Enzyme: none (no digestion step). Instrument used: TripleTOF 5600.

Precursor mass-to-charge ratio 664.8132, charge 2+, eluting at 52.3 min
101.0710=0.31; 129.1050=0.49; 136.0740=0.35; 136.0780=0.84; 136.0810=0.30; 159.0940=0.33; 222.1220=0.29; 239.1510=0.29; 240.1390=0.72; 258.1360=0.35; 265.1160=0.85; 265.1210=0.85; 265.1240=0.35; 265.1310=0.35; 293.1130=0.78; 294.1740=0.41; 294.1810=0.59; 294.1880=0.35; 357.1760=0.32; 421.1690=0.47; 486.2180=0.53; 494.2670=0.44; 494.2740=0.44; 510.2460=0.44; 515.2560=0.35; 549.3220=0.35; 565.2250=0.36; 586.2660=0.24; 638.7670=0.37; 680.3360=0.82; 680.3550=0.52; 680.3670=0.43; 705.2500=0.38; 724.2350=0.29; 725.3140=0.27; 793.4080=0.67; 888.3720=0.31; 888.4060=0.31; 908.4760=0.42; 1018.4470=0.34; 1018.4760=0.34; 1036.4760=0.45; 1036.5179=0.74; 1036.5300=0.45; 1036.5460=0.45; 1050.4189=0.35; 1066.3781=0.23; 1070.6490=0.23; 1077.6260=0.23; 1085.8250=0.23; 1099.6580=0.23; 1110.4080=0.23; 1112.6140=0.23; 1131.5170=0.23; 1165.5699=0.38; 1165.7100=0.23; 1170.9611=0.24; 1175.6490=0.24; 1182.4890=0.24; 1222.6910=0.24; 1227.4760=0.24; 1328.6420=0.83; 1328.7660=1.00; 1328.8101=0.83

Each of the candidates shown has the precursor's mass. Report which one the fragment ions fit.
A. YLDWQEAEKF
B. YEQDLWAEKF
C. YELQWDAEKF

YEQDLWAEKF (B).

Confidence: 99%
Assignments: 101.0710 = imm Q, 136.0740 = imm Y, 159.0940 = imm W, 265.1160 = a2, 293.1130 = b2, 294.1810 = y2, 357.1760 = int. QDL, 421.1690 = b3, 486.2180 = int. EQDL, 494.2670 = y4, 510.2460 = y8-NH3 2+, 680.3360 = y5, 888.3720 = b7-H2O, 1036.5179 = y8, 1165.5699 = y9